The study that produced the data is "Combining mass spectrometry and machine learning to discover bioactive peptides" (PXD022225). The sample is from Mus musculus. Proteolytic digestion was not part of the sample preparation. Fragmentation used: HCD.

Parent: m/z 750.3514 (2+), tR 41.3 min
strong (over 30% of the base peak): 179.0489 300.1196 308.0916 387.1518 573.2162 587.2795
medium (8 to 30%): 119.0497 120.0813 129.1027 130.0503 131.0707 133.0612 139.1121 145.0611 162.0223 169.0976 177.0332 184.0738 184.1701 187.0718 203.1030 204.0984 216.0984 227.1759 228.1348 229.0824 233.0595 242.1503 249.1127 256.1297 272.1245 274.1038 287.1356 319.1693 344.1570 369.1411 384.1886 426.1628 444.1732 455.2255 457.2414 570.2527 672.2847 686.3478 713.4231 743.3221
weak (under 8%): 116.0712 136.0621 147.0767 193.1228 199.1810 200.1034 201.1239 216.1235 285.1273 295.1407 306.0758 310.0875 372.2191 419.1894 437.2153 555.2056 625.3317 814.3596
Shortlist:
1) [+42.0106]-ADASGEVAAVPASGAAN, 99%
Modified residues: acetylation on the N-terminus
Error: -1.1 ppm
Share of listed intensity explained: 49%
Backbone bonds with an ion: 12 of 16
Organism: Mus musculus
Neutral mass: 1498.688 Da
Order not shown by the fragments: A1-D2, P11-A12, S13-A15
What each peak is:
133.06  y1
204.10  y2
419.19  y5
587.28  y7
686.35  y8
229.08  b2
300.12  b3
387.15  b4
444.17  b5
573.22  b6
672.28  b7
743.32  b8
814.36  b9
187.07  y2-NH3
570.25  y7-NH3
369.14  b4-H2O
426.16  b5-H2O
555.21  b6-H2O
272.12  a3
200.10  internal-GAA
216.10  internal-ASG
242.15  internal-VAA
256.13  internal-PAS
274.10  internal-DAS
287.14  internal-ASGA
384.19  internal-PASGA
455.23  internal-PASGAA